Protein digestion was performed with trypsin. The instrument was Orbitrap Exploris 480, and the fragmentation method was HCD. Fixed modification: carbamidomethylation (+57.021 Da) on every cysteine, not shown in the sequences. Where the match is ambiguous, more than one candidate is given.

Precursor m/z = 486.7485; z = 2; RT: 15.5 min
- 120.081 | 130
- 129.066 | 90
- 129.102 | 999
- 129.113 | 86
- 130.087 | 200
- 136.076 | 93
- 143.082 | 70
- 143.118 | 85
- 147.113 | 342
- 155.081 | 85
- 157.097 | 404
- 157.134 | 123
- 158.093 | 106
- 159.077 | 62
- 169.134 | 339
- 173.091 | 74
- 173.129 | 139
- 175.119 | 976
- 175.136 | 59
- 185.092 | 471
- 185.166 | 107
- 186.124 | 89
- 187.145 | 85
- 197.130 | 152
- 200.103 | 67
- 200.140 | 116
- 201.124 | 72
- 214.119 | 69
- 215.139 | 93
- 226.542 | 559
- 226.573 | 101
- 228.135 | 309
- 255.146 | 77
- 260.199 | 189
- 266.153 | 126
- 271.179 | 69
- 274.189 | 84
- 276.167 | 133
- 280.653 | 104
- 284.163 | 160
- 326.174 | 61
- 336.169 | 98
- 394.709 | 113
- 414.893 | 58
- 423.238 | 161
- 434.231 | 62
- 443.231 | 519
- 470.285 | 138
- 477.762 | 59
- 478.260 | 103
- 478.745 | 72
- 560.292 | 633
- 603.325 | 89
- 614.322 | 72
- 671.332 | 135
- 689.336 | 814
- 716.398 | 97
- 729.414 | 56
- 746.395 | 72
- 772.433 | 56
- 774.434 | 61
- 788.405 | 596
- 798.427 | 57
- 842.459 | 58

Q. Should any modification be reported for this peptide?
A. No modification to report.

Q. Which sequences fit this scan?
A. SPVEHFTR
Estimated confidence: 0.99

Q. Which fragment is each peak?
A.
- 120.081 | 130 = imm F
- 129.066 | 90 = ?
- 129.102 | 999 = ?
- 129.113 | 86 = imm R
- 130.087 | 200 = ?
- 136.076 | 93 = ?
- 143.082 | 70 = ?
- 143.118 | 85 = ?
- 147.113 | 342 = ?
- 155.081 | 85 = ?
- 157.097 | 404 = a2
- 157.134 | 123 = ?
- 158.093 | 106 = y1-NH3
- 159.077 | 62 = ?
- 169.134 | 339 = int PV-CO
- 173.091 | 74 = ?
- 173.129 | 139 = ?
- 175.119 | 976 = y1
- 175.136 | 59 = ?
- 185.092 | 471 = b2
- 185.166 | 107 = ?
- 186.124 | 89 = ?
- 187.145 | 85 = ?
- 197.130 | 152 = int PV
- 200.103 | 67 = ?
- 200.140 | 116 = ?
- 201.124 | 72 = ?
- 214.119 | 69 = ?
- 215.139 | 93 = ?
- 226.542 | 559 = ?
- 226.573 | 101 = ?
- 228.135 | 309 = ?
- 255.146 | 77 = ?
- 260.199 | 189 = ?
- 266.153 | 126 = b3-H2O
- 271.179 | 69 = ?
- 274.189 | 84 = ?
- 276.167 | 133 = y2
- 280.653 | 104 = y4^2+
- 284.163 | 160 = b3
- 326.174 | 61 = ?
- 336.169 | 98 = y5-H2O^2+
- 394.709 | 113 = y6^2+
- 414.893 | 58 = ?
- 423.238 | 161 = y3
- 434.231 | 62 = y7-H2O^2+
- 443.231 | 519 = y7^2+
- 470.285 | 138 = ?
- 477.762 | 59 = ?
- 478.260 | 103 = ?
- 478.745 | 72 = ?
- 560.292 | 633 = y4
- 603.325 | 89 = ?
- 614.322 | 72 = ?
- 671.332 | 135 = y5-H2O
- 689.336 | 814 = y5
- 716.398 | 97 = ?
- 729.414 | 56 = ?
- 746.395 | 72 = ?
- 772.433 | 56 = ?
- 774.434 | 61 = ?
- 788.405 | 596 = y6
- 798.427 | 57 = ?
- 842.459 | 58 = ?